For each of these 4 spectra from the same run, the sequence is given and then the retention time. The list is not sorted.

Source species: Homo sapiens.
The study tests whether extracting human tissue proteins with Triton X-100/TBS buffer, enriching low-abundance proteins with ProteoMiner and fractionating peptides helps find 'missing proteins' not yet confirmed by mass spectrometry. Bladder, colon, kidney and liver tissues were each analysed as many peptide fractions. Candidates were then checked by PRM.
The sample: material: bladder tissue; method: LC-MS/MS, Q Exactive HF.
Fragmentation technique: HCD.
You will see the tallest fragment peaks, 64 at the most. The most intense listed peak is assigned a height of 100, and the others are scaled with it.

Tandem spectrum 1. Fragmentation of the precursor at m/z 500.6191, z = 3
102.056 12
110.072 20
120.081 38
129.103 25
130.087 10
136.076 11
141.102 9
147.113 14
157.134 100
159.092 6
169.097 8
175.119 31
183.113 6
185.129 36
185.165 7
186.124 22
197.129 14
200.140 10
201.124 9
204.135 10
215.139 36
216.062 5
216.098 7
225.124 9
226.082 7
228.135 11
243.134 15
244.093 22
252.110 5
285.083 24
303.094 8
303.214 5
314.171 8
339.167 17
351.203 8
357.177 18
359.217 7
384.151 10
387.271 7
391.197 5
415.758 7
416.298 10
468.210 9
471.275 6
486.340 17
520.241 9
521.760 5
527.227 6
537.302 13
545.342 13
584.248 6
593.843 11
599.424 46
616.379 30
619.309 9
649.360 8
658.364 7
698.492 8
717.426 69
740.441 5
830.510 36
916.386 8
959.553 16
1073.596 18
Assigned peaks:
y1: 175.119
y2: 303.214
y3: 416.298
y4: 545.342
y5: 616.379
y6: 717.426
y6(2+): 359.217
y7: 830.510
y7(2+): 415.758
y8: 959.553
y9: 1073.596
y9(2+): 537.302
y10(2+): 593.843
y11(2+): 658.364
b2: 185.129
b3: 314.171
y3-NH3(2+): 200.140
y8-H2O(2+): 471.275
y11-H2O(2+): 649.360
a2: 157.134
int LT-H2O: 197.129
int LT: 215.139
int NE-CO: 216.098
int LE-H2O: 225.124
int NE-H2O: 226.082
int LN: 228.135
int LE: 243.134
int NE: 244.093
int ELN-H2O: 339.167
int ELN: 357.177
immonium E: 102.056
Best candidate: ALELNELTAELKR, firm
RT: 72.8 min

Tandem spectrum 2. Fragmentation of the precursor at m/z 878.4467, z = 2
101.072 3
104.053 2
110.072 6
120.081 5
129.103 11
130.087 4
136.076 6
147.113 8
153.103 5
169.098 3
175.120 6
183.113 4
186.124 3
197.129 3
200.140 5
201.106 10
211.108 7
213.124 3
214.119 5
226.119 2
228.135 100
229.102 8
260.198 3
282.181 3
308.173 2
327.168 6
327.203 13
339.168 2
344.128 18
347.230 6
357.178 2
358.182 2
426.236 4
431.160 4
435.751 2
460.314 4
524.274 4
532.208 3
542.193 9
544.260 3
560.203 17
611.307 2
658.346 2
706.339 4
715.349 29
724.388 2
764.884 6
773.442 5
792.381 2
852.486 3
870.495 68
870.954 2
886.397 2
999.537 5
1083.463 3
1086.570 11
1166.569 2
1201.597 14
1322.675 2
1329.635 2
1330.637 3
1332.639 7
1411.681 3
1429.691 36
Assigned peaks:
y1: 147.113
y2: 260.198
y3: 347.230
y4: 460.314
y7: 773.442
y8: 870.495
y8(2+): 435.751
y9: 999.537
y10: 1086.570
y11: 1201.597
y12: 1332.639
y13: 1429.691
y13(2+): 715.349
y14(2+): 764.884
b2: 228.135
b3: 327.203
b8: 886.397
y1-H2O: 129.103
y1-NH3: 130.087
y8-H2O: 852.486
y13-H2O: 1411.681
y13-H2O(2+): 706.339
b2-NH3: 211.108
a2: 200.140
int NV-CO: 186.124
int VP: 197.129
int PM-CO: 201.106
int NV: 214.119
int PM: 229.102
int PMD: 344.128
int PMDS: 431.160
int PPSEI: 524.274
int PMDSE: 560.203
int PPSEIS: 611.307
immonium M: 104.053
Best candidate: INVPMDSEPPSEISLK, firm
RT: 61.9 min

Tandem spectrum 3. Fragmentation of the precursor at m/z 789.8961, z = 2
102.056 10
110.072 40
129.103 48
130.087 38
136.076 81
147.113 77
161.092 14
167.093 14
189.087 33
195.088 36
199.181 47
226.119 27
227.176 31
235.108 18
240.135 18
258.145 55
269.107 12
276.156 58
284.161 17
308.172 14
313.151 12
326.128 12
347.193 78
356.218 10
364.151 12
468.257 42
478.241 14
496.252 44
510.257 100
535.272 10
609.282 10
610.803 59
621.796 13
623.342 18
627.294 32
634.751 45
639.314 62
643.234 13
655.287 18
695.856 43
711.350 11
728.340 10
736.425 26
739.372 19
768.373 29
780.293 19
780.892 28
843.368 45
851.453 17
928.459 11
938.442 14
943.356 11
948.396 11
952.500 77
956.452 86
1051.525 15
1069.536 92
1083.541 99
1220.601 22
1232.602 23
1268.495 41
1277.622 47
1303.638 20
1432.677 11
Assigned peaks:
y1: 147.113
y2: 276.156
y3: 347.193
y4: 510.257
y5: 623.342
y6: 736.425
y7: 851.453
y8: 952.500
y9: 1083.541
y10: 1220.601
y10(2+): 610.803
y11: 1277.622
y11(2+): 639.314
y12(2+): 695.856
y13(2+): 739.372
b2: 189.087
b5: 496.252
b6: 627.294
b7: 728.340
b8: 843.368
b9: 956.452
b10: 1069.536
b10(2+): 535.272
b11: 1232.602
b12: 1303.638
b13: 1432.677
y1-H2O: 129.103
y1-NH3: 130.087
y2-H2O: 258.145
b3-H2O: 284.161
b5-H2O: 478.241
b6-H2O: 609.282
b9-H2O: 938.442
b10-H2O: 1051.525
a2: 161.092
a5: 468.257
a9: 928.459
precursor-H2O(2+): 780.892
int GH-CO: 167.093
int GH: 195.088
int LI-CO: 199.181
int LI: 227.176
int YA: 235.108
int HM: 269.107
int IGH: 308.172
int GHM: 326.128
int YAE: 364.151
immonium E: 102.056
immonium H: 110.072
immonium Y: 136.076
Best candidate: TSIGHMTDLIYAEK, firm
RT: 61.4 min

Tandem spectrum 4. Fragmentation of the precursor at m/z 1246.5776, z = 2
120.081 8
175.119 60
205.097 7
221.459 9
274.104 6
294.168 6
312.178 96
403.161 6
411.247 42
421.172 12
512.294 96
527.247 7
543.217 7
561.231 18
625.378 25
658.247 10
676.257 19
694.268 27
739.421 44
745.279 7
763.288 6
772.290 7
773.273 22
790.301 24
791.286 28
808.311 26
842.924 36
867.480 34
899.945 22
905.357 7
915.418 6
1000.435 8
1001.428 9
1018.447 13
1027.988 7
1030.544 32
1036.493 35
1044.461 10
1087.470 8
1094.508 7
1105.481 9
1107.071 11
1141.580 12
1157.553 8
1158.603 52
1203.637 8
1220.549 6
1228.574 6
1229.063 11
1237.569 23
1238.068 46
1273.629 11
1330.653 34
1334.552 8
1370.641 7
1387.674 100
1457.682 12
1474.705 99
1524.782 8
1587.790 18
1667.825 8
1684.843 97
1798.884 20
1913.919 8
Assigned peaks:
y1: 175.119
y2: 312.178
y3: 411.247
y4: 512.294
y5: 625.378
y6: 739.421
y7: 867.480
y8: 1030.544
y9: 1158.603
y10: 1273.629
y11: 1330.653
y12: 1387.674
y13: 1474.705
y14: 1587.790
y15: 1684.843
y15(2+): 842.924
y16: 1798.884
y16(2+): 899.945
y17: 1913.919
y19(2+): 1036.493
b2: 205.097
b4: 421.172
b7: 694.268
b8: 808.311
b9: 905.357
b10: 1018.447
b11: 1105.481
b14: 1334.552
y2-H2O: 294.168
y9-NH3: 1141.580
y12-NH3: 1370.641
y13-NH3: 1457.682
y15-NH3: 1667.825
y19-NH3(2+): 1027.988
b4-H2O: 403.161
b6-H2O: 561.231
b7-H2O: 676.257
b8-H2O: 790.301
b8-NH3: 791.286
b10-H2O: 1000.435
b10-NH3: 1001.428
b11-H2O: 1087.470
precursor-H2O(2+): 1237.569
precursor-NH3(2+): 1238.068
int GTD: 274.104
int PLSGGD: 527.247
immonium F: 120.081
Best candidate: FGTDGTDNPLSGGDQYQNITVHR, firm
RT: 56.5 min